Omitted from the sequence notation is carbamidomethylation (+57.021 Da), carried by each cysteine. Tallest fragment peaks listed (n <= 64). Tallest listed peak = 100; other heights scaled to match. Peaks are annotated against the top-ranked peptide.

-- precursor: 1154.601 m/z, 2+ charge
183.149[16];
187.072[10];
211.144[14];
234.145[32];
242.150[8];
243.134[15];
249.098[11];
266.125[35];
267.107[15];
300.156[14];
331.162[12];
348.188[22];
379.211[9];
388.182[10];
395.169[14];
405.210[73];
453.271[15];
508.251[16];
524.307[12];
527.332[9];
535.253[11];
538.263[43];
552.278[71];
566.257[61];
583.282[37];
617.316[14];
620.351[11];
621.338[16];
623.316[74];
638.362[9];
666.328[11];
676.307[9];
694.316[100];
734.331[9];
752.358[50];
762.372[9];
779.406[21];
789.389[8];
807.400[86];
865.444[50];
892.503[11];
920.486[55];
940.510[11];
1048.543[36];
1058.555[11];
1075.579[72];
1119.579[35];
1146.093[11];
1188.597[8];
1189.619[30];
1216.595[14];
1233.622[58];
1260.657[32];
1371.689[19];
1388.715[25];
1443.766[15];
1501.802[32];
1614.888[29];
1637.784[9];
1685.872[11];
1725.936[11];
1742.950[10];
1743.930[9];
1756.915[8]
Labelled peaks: y2 +SK 234.145 | y3 +N 348.188 | y4 +G 405.210 | y5 +F 552.278 | y6 +A 623.316 | y7 +E 752.358 | y8 +L 865.444 | y10 +PI 1075.579 | y11 +N 1189.619 | y12 +A 1260.657 | y13 +Q 1388.715 | y14 +L 1501.802 | y15 +L 1614.888 | y16 +Q 1742.950 | y17²⁺ +H 940.510 | b2 +GE 187.072 | b3 +L 300.156 | b5 +EH 566.257 | b6 +Q 694.316 | b7 +L 807.400 | b8 +L 920.486 | b9 +Q 1048.543 | b10 +A 1119.579 | b11 +N 1233.622 | b11²⁺ 617.316 | b13 +PI 1443.766 | b16 +LEA 1756.915 | y3-NH3 331.162 | y4-NH3 388.182 | y5-NH3 535.253 | y10-NH3 1058.555 | y13-NH3 1371.689 | b6-H2O 676.307 | b7-H2O 789.389 | b11-NH3 1216.595 | a5 538.263 | a7 779.406 | prec-NH3²⁺ 1146.093 | int. PI-CO 183.149 | int. PI 211.144 | int. QL 242.150 | int. EL 243.134 | int. EH-H2O 249.098 | int. HQ 266.125 | int. EH 267.107 | int. HQL 379.211 | int. EHQ 395.169 | int. PILE 453.271 | int. LEHQ 508.251 | int. PILEA 524.307
Sequence: GELEHQLLQANPILEAFGNSK
Posterior probability: 99%
Lower-ranked matches: -
PTMs: none; Calculated mass: 2307.1859 Da; Bonds covered: 17 of 20; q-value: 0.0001; Source protein: Myosin-11 (nmy-1, Q20641); Protein positions: 219-239; Taxon: Caenorhabditis elegans; Precursor neutral mass: 2307.187 Da; Residues whose order the peaks leave open: G1-E2, P12-I13, S20-K21

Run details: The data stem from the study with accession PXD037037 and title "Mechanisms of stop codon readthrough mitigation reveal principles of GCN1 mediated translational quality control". The study's record names Caenorhabditis elegans and Homo sapiens. Proteins were digested with trypsin. MS instrument: Q Exactive HF | fragmentation: HCD.